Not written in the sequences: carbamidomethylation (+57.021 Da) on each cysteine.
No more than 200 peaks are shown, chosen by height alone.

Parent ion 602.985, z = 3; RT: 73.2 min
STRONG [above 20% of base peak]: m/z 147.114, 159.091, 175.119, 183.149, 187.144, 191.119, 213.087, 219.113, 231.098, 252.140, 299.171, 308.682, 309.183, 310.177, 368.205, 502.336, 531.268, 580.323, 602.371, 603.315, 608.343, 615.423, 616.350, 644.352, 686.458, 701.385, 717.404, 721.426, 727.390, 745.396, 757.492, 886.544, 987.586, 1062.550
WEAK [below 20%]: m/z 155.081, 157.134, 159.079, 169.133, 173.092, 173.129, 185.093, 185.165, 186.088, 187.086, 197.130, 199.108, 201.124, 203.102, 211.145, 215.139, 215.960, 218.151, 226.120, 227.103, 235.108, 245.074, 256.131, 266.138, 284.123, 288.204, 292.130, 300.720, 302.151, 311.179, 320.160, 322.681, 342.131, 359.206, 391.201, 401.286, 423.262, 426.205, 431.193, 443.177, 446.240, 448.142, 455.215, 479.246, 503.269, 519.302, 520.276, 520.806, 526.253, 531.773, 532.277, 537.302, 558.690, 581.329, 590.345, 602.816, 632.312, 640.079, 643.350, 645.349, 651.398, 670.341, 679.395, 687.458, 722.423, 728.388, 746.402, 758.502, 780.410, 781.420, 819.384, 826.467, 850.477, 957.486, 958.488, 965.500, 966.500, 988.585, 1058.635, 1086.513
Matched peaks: 644.35 [b5], 147.11 [y1], 608.34 [y5], 310.18 [y2], 531.27 [b4], 727.39 [b6-H2O], 1062.55 [y9], 745.40 [b6], 299.17 [internal LAN], 721.43 [y6], 368.21 [b3], 717.40 [a6], 965.50 [y8], 342.13 [internal PDE], 966.50 [y8 M+1], 957.49 [b8], 746.40 [b6 M+1], 728.39 [b6-H2O M+1], 423.26 [y3], 958.49 [b8 M+1], 1086.51 [b9], 455.22 [internal PDEL], 266.14 [b4^2], 479.25 [b8^2], 850.48 [y7], 722.42 [y6 M+1], 322.68 [b5^2], 311.18 [y2 M+1], 537.30 [y4], 526.25 [internal PDELA], 443.18 [internal TPDE], 520.28 [y4-NH3], 391.20 [internal NLY]
Interpretation: PNRYITPDELANLYK
Conf.: very high, 99%
Other possibilities: -
Modifications: none
Formula: C82H127N21O25
Monoisotopic mass: 1805.9312 Da
Bonds covered: 12 of 14
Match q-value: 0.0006
Specificity: one end was not made by the enzyme

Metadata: The sample originates from Equus caballus. Protein digestion was performed with trypsin. Fragmentation | HCD.